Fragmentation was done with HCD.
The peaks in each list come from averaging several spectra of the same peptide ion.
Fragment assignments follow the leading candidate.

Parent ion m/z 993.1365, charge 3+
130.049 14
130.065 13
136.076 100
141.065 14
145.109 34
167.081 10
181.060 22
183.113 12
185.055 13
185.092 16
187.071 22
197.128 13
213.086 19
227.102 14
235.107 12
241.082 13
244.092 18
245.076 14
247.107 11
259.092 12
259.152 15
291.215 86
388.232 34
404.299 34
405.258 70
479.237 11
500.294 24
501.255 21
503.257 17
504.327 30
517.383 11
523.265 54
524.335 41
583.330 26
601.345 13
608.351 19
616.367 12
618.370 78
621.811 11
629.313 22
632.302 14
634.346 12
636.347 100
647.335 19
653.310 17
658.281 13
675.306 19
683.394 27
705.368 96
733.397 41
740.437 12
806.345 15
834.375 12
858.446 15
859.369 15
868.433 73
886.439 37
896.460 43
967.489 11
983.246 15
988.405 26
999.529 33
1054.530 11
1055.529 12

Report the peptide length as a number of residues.
Peptide length = 24 residues.

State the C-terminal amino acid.
K, that is, lysine.

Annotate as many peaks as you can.
291.215 = y1 +K(+144.10), 405.258 = y2 +N, 504.327 = y3 +V, 618.370 = y4 +N, 733.397 = y5 +D, 896.460 = y6 +Y, 967.489 = y7 +A, 1054.530 = y8 +S, 523.265 = b3 +(+144.10)-YTN, 636.347 = b4 +L, 886.439 = b6 +SY, 999.529 = b7 +I, 388.232 = y2-NH3, 601.345 = y4-NH3, 705.368 = b5-H2O, 608.351 = a4, 858.446 = a6, 187.071 = internal GE, 235.107 = internal AY, 244.092 = internal GEG, 136.076 = Y immonium, 145.109 = tag ion, 1055.529 = y8 iso1

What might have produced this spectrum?
(+144.10)-YTNLSYIGEGAYGMVC(+57.02)SAYDNVNK(+144.10) (99%)

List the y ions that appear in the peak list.
y1, y2, y3, y4, y5, y6, y7 and y8.

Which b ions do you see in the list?
b3, b4, b6 and b7.

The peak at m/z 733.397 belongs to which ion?
Ion: y5. m/z: 733.397. Corresponds to the last 5 residues (DNVNK), charge 1+.